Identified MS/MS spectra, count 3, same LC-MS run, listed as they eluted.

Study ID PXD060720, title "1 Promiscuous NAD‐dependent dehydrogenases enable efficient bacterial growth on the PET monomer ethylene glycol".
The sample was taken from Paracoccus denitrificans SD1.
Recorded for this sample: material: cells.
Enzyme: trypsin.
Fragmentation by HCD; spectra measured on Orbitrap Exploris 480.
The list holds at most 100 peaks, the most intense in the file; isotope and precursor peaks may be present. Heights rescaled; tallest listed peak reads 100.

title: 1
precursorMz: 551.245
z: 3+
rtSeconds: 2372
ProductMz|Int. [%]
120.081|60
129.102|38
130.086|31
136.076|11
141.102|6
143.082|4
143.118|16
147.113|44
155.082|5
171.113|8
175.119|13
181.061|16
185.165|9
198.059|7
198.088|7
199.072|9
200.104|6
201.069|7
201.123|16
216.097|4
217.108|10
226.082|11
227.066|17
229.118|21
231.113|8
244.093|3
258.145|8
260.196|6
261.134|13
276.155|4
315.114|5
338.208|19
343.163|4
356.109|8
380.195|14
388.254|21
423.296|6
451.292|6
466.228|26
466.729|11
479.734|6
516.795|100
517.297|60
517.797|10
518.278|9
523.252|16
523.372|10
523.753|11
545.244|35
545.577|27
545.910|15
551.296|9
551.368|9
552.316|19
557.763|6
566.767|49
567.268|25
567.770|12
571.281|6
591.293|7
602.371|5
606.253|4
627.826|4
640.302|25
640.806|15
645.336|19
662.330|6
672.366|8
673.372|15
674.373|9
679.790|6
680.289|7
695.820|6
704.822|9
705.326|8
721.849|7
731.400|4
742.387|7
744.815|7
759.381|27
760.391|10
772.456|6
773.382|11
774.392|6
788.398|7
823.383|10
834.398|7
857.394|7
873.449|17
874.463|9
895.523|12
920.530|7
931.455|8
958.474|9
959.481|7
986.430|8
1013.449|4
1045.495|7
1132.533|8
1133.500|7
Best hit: QDEFSSTDRYFEK
Estimated confidence: confident
Interpreted peaks:
- 120.081: F immonium
- 566.767: y9(2+)
- 147.113: y1
- 129.102: y1-H2O
- 545.244: precursor-H2O(3+)
- 130.086: y1-NH3
- 545.577: precursor-H2O(3+) iso1
- 567.268: y9(2+) iso1
- 640.302: y10(2+)
- 227.066: b2-NH3
- 523.252: y8(2+)
- 545.910: precursor-H2O(3+) iso2
- 640.806: y10(2+) iso1
- 567.770: y9(2+) iso2
- 226.082: b2-H2O
- 523.753: y8(2+) iso1
- 136.076: Y immonium
- 704.822: y11(2+)
- 1132.533: y9
- 258.145: y2-H2O
- 705.326: y11(2+) iso1
- 356.109: b3-NH3
- 1045.495: y8
- 680.289: b11-H2O(2+) iso1
- 742.387: y5
- 479.734: y7(2+)
- 679.790: b11-H2O(2+)
- 695.820: y11-H2O(2+)
- 557.763: y9-H2O(2+)
- 216.097: a2
- 276.155: y2
- 606.253: b10-H2O(2+)
- 244.093: b2

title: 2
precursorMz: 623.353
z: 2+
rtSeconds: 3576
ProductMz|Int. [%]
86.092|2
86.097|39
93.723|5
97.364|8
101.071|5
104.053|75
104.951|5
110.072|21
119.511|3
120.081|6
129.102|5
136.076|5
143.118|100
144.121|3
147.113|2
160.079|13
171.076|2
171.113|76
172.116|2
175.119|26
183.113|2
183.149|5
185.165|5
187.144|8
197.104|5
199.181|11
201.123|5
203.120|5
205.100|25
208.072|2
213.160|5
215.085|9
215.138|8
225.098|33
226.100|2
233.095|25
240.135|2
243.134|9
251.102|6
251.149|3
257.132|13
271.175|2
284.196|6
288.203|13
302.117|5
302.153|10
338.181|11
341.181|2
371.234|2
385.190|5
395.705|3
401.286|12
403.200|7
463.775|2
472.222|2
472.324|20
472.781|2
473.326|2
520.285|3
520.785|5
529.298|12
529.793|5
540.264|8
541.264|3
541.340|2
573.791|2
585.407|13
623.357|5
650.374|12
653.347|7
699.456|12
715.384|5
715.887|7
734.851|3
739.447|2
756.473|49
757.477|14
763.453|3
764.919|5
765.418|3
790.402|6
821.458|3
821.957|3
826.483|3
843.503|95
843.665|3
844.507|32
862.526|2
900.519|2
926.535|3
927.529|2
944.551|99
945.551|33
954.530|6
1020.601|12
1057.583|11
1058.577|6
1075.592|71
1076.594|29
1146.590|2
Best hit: AVMTSGNLAILR
Estimated confidence: confident
Interpreted peaks:
- 143.118: a2
- 944.551: y9
- 843.503: y8
- 171.113: b2
- 104.053: M immonium
- 1075.592: y10
- 756.473: y7
- 86.097: L/I immonium
- 945.551: y9 iso1
- 844.507: y8 iso1
- 1076.594: y10 iso1
- 175.119: y1
- 205.100: internal MT-CO
- 233.095: internal MT
- 472.324: y4
- 757.477: y7 iso1
- 288.203: y2
- 585.407: y5
- 529.298: y10-H2O(2+)
- 401.286: y3
- 699.456: y6
- 1057.583: y10-H2O
- 302.153: b3
- 215.085: internal MT-H2O
- 403.200: b4
- 1058.577: y10-H2O iso1
- 385.190: b4-H2O
- 144.121: a2 iso1
- 926.535: y9-H2O
- 826.483: y8-NH3
- 472.781: y9(2+)
- 473.326: y4 iso1
- 472.222: b5-H2O
- 271.175: y2-NH3
- 172.116: b2 iso1
- 463.775: y9-H2O(2+)
- 739.447: y7-NH3

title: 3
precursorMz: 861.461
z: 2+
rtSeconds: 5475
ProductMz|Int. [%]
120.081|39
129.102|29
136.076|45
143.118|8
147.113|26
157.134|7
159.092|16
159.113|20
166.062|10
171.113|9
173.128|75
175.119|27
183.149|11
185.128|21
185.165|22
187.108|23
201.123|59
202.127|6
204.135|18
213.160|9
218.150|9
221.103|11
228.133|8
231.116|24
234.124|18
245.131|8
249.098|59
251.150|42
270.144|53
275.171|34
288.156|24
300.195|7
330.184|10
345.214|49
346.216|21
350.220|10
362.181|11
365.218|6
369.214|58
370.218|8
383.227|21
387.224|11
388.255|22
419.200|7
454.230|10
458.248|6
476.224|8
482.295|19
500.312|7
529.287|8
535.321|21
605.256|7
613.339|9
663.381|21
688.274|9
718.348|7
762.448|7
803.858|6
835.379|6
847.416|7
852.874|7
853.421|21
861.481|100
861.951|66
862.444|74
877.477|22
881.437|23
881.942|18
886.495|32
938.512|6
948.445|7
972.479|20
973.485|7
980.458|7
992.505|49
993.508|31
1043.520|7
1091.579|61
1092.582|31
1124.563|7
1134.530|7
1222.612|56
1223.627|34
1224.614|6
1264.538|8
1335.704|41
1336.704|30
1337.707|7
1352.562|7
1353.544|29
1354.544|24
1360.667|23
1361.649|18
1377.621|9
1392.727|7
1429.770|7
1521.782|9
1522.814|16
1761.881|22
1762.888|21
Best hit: TVSVLMVDDVQFIAGK
Estimated confidence: confident
Interpreted peaks:
- 173.128: a2
- 1091.579: y10
- 201.123: b2
- 369.214: b4-H2O
- 1222.612: y11
- 270.144: b3-H2O
- 992.505: y9
- 1335.704: y12
- 120.081: F immonium
- 275.171: y3
- 993.508: y9 iso1
- 1092.582: y10 iso1
- 1336.704: y12 iso1
- 129.102: y1-H2O
- 147.113: y1
- 288.156: b3
- 231.116: internal MV
- 187.108: y2-NH3
- 185.165: internal VL-CO
- 388.255: y4
- 877.477: y8
- 663.381: y6
- 185.128: internal IA
- 535.321: y5
- 482.295: b5-H2O
- 204.135: y2
- 387.224: b4
- 213.160: internal VL
- 613.339: b6-H2O
- 228.133: internal VQ
- 245.131: internal LM
- 370.218: b4-H2O iso1
- 1337.707: y12 iso2
- 157.134: internal IA-CO
- 500.312: b5
- 762.448: y7
- 202.127: b2 iso1